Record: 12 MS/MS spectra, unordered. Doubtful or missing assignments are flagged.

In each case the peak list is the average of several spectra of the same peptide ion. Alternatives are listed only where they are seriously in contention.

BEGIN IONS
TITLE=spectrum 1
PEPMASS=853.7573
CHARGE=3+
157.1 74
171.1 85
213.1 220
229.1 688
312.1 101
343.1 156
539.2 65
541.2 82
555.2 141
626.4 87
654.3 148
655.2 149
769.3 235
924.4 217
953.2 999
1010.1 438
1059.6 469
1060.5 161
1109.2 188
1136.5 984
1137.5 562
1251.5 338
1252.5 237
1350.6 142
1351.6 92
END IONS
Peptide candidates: {"EVLVVN(deam)PSGANQVDPDYLESEKR": "tentative, 50%", "EVLVVNPSGAN(deam)QVDPDYLESEKR": "speculative, 25%", "EVLVVNPSGANQ(deam)VDPDYLESEKR": "speculative, 15%"}
Protein's organism: Zea mays
Ion assignments (top candidate):
- 953.2: y17(2+)
- 1136.5: y9
- 229.1: b2
- 1137.5: y9 M+1
- 1059.6: y19(2+)
- 1010.1: y18(2+)
- 1251.5: y10
- 1252.5: y10 M+1
- 924.4: y7
- 1109.2: y20(2+)
- 655.2: b6
- 1350.6: y11
- 555.2: y14(3+)
- 1351.6: y11 M+1
- 626.4: y10(2+)
- 541.2: b11(2+)
- 157.1: y1-H2O

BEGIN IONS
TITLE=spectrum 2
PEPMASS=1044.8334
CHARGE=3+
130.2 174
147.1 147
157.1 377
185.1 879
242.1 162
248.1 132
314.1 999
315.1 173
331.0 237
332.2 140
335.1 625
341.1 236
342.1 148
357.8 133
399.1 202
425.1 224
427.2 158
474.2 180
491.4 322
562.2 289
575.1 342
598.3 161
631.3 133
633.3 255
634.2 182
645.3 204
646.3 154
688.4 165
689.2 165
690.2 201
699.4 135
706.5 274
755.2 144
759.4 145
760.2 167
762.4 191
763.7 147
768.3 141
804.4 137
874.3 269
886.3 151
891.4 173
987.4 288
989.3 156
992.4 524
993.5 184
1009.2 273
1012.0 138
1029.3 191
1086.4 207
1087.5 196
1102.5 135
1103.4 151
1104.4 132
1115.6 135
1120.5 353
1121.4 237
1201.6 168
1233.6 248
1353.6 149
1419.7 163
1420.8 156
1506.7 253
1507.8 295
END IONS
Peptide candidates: {"ALEIPAYQDNPQ(deam)DGISGELQTEEAAGVSTK": "fair, 65%", "ALEIPAYQDN(deam)PQDGISGELQTEEAAGVSTK": "speculative, 20%", "ALEIPAYQ(deam)DNPQDGISGELQTEEAAGVSTK": "speculative, 10%"}
Ion assignments (top candidate):
- 314.1: b3
- 185.1: b2
- 335.1: y3
- 992.4: y10
- 157.1: a2
- 1120.5: y11
- 491.4: y5
- 1507.8: y15 M+1
- 562.2: y6
- 874.3: y9-NH3
- 633.3: y7
- 1506.7: y15
- 1233.6: y12
- 762.4: y8
- 993.5: y10 M+1
- 474.2: y5-NH3
- 891.4: y9
- 1419.7: y14
- 427.2: b4
- 1420.8: y14 M+1
- 886.3: b8 or b17(2+)
- 1103.4: y11-NH3
- 1353.6: y26(2+)
- 147.1: y1
- 1102.5: y11-H2O
- 1115.6: b10 or y22-NH3(2+)
- 248.1: y2
- 1104.4: y11-NH3 M+1

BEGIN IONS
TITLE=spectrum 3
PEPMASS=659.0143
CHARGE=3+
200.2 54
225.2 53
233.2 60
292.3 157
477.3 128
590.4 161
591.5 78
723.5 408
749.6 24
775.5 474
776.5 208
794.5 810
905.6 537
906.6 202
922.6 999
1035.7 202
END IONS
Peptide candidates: {"ELDHLANFLQAAVDYKK": "good, 90%"}
Chemical formula: C90H139N23O27 | Bond coverage: 4 of 16
Ion assignments:
- 922.6: y8
- 794.5: y7
- 775.5: b7-H2O
- 723.5: y6
- 776.5: b7-H2O M+1
- 1035.7: y9
- 590.4: b5-H2O
- 477.3: b4-H2O
- 225.2: b2-H2O

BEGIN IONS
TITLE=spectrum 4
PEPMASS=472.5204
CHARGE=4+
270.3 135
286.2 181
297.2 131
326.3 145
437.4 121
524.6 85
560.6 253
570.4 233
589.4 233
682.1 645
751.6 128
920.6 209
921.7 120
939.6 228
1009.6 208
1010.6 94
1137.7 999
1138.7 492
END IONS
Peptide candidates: {"APAITAPKPTAYRPPHAK": "tentative, 60%"}
Ion assignments:
- 1137.7: y10
- 682.1: y12(2+)
- 1138.7: y10 M+1
- 560.6: y10-H2O(2+)
- 939.6: y8

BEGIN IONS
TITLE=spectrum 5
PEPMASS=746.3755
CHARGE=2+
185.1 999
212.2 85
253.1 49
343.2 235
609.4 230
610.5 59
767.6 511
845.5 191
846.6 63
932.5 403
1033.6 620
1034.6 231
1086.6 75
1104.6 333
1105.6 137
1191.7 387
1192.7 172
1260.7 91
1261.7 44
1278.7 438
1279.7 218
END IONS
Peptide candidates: {"AAASSATSVHDFTVK": "firm, 99%"}
Chemical formula: C64H102N18O23 | Bond coverage: 7 of 14
Ion assignments:
- 1033.6: y9
- 1278.7: y12
- 932.5: y8
- 1191.7: y11
- 1104.6: y10
- 1034.6: y9 M+1
- 609.4: y5
- 1279.7: y12 M+1
- 845.5: y7
- 1192.7: y11 M+1
- 1105.6: y10 M+1
- 1260.7: y12-H2O
- 1086.6: y10-H2O
- 846.6: y7 M+1
- 610.5: y5 M+1

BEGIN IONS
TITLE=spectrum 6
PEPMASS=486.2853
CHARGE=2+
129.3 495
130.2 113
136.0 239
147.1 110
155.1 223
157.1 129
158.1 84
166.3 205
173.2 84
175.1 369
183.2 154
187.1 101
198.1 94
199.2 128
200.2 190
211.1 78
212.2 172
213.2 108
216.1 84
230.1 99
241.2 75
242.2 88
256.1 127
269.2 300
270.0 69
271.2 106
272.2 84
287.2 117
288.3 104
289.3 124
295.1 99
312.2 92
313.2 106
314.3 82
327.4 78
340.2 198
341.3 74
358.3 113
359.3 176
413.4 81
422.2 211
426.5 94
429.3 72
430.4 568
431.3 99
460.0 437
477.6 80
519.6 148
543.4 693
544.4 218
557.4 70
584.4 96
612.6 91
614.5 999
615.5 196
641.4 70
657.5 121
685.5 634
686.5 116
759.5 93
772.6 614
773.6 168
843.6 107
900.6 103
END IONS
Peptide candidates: {"AGASAALAALR": "firm, 99%"}
Chemical formula: C41H74N14O13 | Bond coverage: 10 of 10
Ion assignments:
- 614.5: y6
- 543.4: y5
- 685.5: y7
- 772.6: y8
- 430.4: y4
- 129.3: b2
- 175.1: y1
- 269.2: b4-H2O
- 544.4: y5 M+1
- 340.2: b5-H2O
- 615.5: y6 M+1
- 200.2: b3
- 359.3: y3
- 773.6: y8 M+1
- 287.2: b4
- 686.5: y7 M+1
- 358.3: b5
- 843.6: y9
- 288.3: y2
- 900.6: y10
- 431.3: y4 M+1
- 413.4: y4-NH3 or y9-H2O(2+)
- 477.6: prec-H2O(2+)
- 429.3: b6

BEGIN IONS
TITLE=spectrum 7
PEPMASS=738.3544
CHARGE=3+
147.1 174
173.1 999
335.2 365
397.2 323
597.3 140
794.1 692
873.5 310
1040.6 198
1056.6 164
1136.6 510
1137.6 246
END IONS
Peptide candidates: {"AEQEALYGSKPS(ph)PSKPQSTK": "speculative, 20%", "AEQEALYGS(ph)KPSPSKPQSTK": "speculative, 20%", "AEQEALYGSKPSPS(ph)KPQSTK": "speculative, 10%", "AEQEALYGSKPSPSKPQS(ph)TK": "speculative, 5%"}
Ion assignments (top candidate):
- 173.1: a2
- 794.1: y15-H3PO4(2+)
- 1136.6: y10
- 335.2: y3
- 1137.6: y10 M+1
- 147.1: y1

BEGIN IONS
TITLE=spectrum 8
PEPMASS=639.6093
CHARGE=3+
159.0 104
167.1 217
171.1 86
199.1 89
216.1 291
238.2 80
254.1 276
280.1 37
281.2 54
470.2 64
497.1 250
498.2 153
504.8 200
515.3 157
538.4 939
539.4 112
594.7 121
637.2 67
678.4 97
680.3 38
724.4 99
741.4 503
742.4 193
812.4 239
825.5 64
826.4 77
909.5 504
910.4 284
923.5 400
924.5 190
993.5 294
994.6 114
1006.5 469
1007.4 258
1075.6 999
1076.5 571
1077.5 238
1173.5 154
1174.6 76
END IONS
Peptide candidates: {"AASGEGASLPS(ph)PAGGEDAHR": "good, 90%"}
Chemical formula: C74H118N25O33P | Bond coverage: 5 of 19
Ion assignments:
- 1075.6: y11-H3PO4
- 538.4: y11-H3PO4(2+) or y10(2+)
- 909.5: y9
- 741.4: y7
- 923.5: y19(2+)
- 910.4: y9 M+1
- 812.4: y8
- 742.4: y7 M+1
- 1173.5: y11
- 724.4: y7-NH3
- 678.4: y13-H2O(2+)
- 1174.6: y11 M+1

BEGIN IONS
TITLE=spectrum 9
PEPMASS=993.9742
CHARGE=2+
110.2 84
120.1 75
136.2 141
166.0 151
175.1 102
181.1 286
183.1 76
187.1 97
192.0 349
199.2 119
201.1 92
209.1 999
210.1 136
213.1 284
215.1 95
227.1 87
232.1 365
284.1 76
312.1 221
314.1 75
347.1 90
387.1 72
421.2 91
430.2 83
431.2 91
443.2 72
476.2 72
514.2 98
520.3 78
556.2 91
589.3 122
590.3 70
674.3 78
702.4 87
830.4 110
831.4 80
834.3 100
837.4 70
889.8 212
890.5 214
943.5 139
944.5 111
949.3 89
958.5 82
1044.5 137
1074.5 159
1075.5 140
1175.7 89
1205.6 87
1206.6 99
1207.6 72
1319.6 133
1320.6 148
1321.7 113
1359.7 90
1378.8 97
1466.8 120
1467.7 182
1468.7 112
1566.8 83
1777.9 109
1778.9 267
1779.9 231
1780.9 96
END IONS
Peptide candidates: {"AHPDVFN(deam)MMLQILEDGR": "good, 95%", "AHPDVFNMMLQ(deam)ILEDGR": "speculative, 5%"}
Chemical formula: C86H135N23O27S2 | Bond coverage: 15 of 16
Ion assignments (top candidate):
- 209.1: b2
- 232.1: y2
- 192.0: b2-NH3
- 181.1: a2
- 1778.9: y15
- 1779.9: y15 M+1
- 1467.7: y12
- 1074.5: y9
- 1320.6: y11
- 943.5: y8
- 1044.5: b9
- 589.3: y5
- 1321.7: y11 M+1
- 1468.7: y12 M+1
- 830.4: y7
- 175.1: y1
- 215.1: y2-NH3
- 421.2: b4
- 347.1: y3
- 702.4: y6
- 1205.6: y10
- 110.2: immonium H
- 1566.8: y13
- 958.5: y16(2+)
- 520.3: b5
- 120.1: immonium F
- 476.2: y4

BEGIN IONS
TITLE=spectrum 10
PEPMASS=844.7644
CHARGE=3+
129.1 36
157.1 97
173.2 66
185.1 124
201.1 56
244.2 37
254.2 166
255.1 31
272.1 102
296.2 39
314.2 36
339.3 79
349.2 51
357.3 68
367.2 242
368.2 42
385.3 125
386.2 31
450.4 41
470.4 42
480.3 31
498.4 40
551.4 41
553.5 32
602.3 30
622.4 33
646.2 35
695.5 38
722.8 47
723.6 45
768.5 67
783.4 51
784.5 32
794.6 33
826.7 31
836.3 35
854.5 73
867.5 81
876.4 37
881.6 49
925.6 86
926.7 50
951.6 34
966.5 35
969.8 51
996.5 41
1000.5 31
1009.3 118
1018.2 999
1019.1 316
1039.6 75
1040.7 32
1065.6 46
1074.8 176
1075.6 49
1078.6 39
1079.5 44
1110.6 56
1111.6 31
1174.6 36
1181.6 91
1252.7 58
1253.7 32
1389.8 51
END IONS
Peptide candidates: {"ALSIIPSTSSGEHAAASASATATTTTK": "firm, 99%"}
Chemical formula: C105H178N30O42 | Bond coverage: 15 of 26
Ion assignments:
- 1018.2: y22(2+)
- 367.2: b4-H2O
- 1074.8: y23(2+)
- 254.2: b3-H2O
- 385.3: b4
- 185.1: b2
- 1009.3: y22-H2O(2+)
- 272.1: b3
- 157.1: a2
- 1181.6: y13
- 1039.6: y11
- 1252.7: y14
- 1110.6: y12
- 1389.8: y15
- 349.2: y3
- 881.6: y9
- 1065.6: y23-H2O(2+)
- 368.2: b4-H2O M+1
- 551.4: y5
- 996.5: b11-H2O
- 450.4: y4
- 498.4: b5
- 695.5: y15(2+)
- 244.2: a3
- 1174.6: y25(2+)
- 129.1: y1-H2O
- 794.6: y8
- 622.4: y6
- 1040.7: y11 M+1
- 1253.7: y14 M+1
- 826.7: b18(2+)
- 386.2: b4 M+1
- 480.3: b5-H2O
- 1111.6: y12 M+1

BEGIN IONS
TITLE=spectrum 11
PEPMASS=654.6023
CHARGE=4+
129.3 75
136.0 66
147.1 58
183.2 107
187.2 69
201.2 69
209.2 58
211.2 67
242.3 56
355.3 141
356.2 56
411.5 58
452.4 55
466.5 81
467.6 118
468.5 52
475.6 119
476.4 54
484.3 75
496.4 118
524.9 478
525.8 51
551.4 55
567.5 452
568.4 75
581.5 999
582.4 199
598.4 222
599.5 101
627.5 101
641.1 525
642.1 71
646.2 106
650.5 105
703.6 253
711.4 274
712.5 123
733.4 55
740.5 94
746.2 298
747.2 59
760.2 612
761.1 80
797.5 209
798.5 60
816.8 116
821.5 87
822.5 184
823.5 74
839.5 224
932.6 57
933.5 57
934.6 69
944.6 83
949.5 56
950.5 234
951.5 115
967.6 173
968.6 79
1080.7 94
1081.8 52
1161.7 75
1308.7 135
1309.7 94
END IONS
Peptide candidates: {"C(cam)RDLVLGHGGLFPLLQQLNEHAK": "good, 90%"}
Chemical formula: C116H187N35O32S | Bond coverage: 9 of 22
Ion assignments:
- 711.4: y6
- 950.5: y8-NH3
- 839.5: y7
- 598.4: y5
- 797.5: b7-NH3
- 822.5: y7-NH3
- 967.6: y8
- 355.3: y3
- 1308.7: b12-NH3
- 712.5: y6 M+1
- 646.2: y11(2+)
- 650.5: prec-H2O(4+)
- 599.5: y5 M+1
- 740.5: b6-NH3
- 1080.7: y9
- 1309.7: b12-NH3 M+1
- 821.5: y7-H2O
- 968.6: y8 M+1
- 1161.7: b11-NH3
- 484.3: y4
- 823.5: y7-NH3 M+1
- 201.2: y2-NH3
- 934.6: b8-NH3
- 798.5: b7-NH3 M+1
- 147.1: y1
- 933.5: b8-H2O
- 949.5: y8-H2O
- 1081.8: y9 M+1

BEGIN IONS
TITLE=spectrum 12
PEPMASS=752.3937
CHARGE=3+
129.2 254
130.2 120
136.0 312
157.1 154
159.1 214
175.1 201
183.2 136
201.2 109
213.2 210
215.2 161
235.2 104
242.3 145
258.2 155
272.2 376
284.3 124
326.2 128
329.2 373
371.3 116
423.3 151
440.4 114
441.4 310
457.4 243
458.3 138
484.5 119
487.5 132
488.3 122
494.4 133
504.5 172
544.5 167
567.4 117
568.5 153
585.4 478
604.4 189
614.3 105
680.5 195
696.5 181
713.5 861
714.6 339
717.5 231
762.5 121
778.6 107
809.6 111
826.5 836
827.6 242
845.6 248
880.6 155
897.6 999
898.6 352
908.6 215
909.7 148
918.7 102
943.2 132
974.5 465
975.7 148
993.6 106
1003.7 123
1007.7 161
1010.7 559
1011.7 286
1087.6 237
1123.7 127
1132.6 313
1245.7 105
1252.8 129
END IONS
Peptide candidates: {"ASPDLDYLQELLAIQQQGPR": "firm, 99%"}
Chemical formula: C99H159N27O33 | Bond coverage: 14 of 19
Ion assignments:
- 897.6: y8
- 713.5: y6
- 826.5: y7
- 1010.7: y9
- 585.4: y5
- 272.2: y2
- 329.2: y3
- 898.6: y8 M+1
- 714.6: y6 M+1
- 1132.6: b10
- 136.0: immonium Y
- 1011.7: y9 M+1
- 457.4: y4
- 827.6: y7 M+1
- 159.1: b2
- 175.1: y1
- 696.5: y6-NH3
- 880.6: y8-NH3
- 157.1: y1-H2O
- 943.2: y16(2+)
- 1252.8: y11
- 1123.7: y10
- 762.5: b7
- 371.3: b4
- 993.6: y9-NH3
- 614.3: b11-H2O(2+)
- 1245.7: b11

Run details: This sample is of Zea mays origin. The fragmentation method was HCD. Fragment masses are of low resolution, good to about 0.5 m/z.